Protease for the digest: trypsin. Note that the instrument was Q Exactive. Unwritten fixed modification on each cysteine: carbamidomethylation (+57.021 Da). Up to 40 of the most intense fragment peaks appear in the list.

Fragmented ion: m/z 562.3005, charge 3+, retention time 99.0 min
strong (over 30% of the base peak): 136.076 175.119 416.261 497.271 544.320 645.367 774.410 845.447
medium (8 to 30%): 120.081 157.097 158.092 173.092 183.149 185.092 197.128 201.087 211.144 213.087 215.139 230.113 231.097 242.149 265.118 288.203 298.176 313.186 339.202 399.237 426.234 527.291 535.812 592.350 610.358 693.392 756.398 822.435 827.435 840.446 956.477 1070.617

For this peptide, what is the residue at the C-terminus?
Arginine, R.

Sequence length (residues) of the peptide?
Residue count: 15.

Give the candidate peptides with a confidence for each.
SPLQALTEAETQQLR (0.99)

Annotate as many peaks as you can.
* 645.37 = y5
* 544.32 = y4
* 175.12 = y1
* 416.26 = y3
* 774.41 = y6
* 497.27 = b5
* 845.45 = y7
* 339.20 = int PLQ
* 288.20 = y2
* 211.14 = int PL
* 756.40 = y6-H2O
* 527.29 = y4-NH3
* 693.39 = b7-H2O
* 183.15 = int PL-CO
* 827.44 = y7-H2O
* 185.09 = b2
* 157.10 = a2
* 426.23 = b4
* 213.09 = int TE-H2O
* 840.45 = b8
* 610.36 = b6
* 822.44 = b8-H2O
* 230.11 = int TQ
* 956.48 = y8-H2O
* 231.10 = int TE
* 242.15 = int LQ
* 201.09 = int EA
* 313.19 = int LQA
* 158.09 = y1-NH3
* 197.13 = int LT-H2O
* 399.24 = y3-NH3
* 215.14 = int LT
* 298.18 = b3
* 592.35 = b6-H2O
* 173.09 = int EA-CO

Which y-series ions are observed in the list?
y1, y2, y3, y4, y5, y6 and y7.